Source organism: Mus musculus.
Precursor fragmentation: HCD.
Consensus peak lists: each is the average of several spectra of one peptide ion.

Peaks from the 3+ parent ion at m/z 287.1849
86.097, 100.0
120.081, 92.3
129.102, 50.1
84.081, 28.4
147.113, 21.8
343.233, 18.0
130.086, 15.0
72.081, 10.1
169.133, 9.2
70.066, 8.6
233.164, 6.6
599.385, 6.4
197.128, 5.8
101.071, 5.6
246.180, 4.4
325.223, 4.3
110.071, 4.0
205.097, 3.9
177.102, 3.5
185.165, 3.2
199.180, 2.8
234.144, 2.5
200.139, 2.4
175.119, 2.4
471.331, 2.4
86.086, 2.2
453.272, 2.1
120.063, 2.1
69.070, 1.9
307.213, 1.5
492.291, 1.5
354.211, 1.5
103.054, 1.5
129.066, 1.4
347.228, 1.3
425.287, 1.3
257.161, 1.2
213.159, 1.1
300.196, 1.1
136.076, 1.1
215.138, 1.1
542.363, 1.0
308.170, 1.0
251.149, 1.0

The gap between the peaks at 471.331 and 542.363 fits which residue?
gap=71.032; residue=alanine (A); residue mass=71.037

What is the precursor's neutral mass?
That works out to 858.533 Da: (m/z − 1.00728) × 3.

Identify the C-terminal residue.
Lysine, written K.

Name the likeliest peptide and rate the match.
LFGAKPVK, 0.99

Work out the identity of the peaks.
147.113 is y1, 246.180 is y2, 343.233 is y3, 471.331 is y4, 542.363 is y5, 599.385 is y6, 300.196 is y6++, 129.102 is y1-H2O, 130.086 is y1-NH3, 325.223 is y3-H2O, 233.164 is a2, 101.071 is int. GA-CO, 129.066 is int. GA, 169.133 is int. PV-CO, 177.102 is int. FG-CO, 197.128 is int. PV, 200.139 is int. AK, 205.097 is int. FG, 257.161 is int. GAK, 354.211 is int. GAKP, 70.066 is immonium P, 72.081 is immonium V, 84.081 is immonium K-NH3, 86.097 is immonium L/I, 120.081 is immonium F